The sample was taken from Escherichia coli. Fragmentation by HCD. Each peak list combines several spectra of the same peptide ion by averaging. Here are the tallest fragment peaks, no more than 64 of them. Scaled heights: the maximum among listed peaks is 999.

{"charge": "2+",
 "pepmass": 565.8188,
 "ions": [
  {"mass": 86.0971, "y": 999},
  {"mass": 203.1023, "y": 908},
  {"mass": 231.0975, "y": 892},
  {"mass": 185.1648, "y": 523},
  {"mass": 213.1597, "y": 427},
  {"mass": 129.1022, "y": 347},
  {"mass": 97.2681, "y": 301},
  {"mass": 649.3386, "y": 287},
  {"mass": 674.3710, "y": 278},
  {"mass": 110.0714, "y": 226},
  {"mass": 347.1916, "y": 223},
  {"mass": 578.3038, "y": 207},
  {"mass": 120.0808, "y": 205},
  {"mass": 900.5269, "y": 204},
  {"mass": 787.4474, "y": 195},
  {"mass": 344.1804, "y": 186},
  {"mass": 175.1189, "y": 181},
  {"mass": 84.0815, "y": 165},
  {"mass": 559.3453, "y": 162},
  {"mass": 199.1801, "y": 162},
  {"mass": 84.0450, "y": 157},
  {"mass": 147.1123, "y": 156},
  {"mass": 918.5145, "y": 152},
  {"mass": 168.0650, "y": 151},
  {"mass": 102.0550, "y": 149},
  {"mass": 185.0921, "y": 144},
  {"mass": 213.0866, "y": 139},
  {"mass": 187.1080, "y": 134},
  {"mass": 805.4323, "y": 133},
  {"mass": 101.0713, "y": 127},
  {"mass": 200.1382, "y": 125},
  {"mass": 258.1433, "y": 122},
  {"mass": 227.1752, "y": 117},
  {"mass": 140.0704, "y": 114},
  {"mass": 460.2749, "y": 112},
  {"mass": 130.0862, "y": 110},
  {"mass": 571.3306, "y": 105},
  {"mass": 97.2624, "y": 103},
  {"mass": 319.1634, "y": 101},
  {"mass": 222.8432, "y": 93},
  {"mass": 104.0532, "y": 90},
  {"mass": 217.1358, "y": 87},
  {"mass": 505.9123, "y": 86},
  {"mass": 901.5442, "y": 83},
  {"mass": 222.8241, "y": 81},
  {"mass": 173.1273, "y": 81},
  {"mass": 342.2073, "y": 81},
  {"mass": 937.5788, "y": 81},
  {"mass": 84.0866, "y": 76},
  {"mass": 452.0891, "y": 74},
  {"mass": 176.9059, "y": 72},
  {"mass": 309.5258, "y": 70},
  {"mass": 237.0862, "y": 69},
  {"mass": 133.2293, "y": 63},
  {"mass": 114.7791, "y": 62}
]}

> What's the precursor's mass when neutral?
1129.623 Da, from (m/z − 1.00728) × 2.

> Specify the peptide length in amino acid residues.
10 residues long.

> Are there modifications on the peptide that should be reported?
Yes, it is modified: deamidation on Q2.

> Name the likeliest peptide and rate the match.
TQ(+0.98)LIDVIAEK
Conf.: almost certain, 99%

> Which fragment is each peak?
147.1123 y1 +K; 347.1916 y3 +AE; 460.2749 y4 +I; 559.3453 y5 +V; 674.3710 y6 +D; 787.4474 y7 +I; 900.5269 y8 +L; 231.0975 b2 +TQ(+0.98); 344.1804 b3 +L; 129.1022 y1-H2O; 130.0862 y1-NH3; 258.1433 y2-H2O; 213.0866 b2-H2O; 203.1023 a2; 185.1648 internal VI-CO; 199.1801 internal LI-CO; 213.1597 internal VI; 227.1752 internal LI; 84.0450 E-H2O immonium; 84.0815 K-NH3 immonium; 86.0971 L/I immonium; 102.0550 E immonium; 901.5442 y8 M+1

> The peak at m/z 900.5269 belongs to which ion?
The signal at m/z 900.5269 is annotated y8: the last 8 residues (LIDVIAEK), charge 1+.

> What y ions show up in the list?
y1, y3, y4, y5, y6, y7 and y8.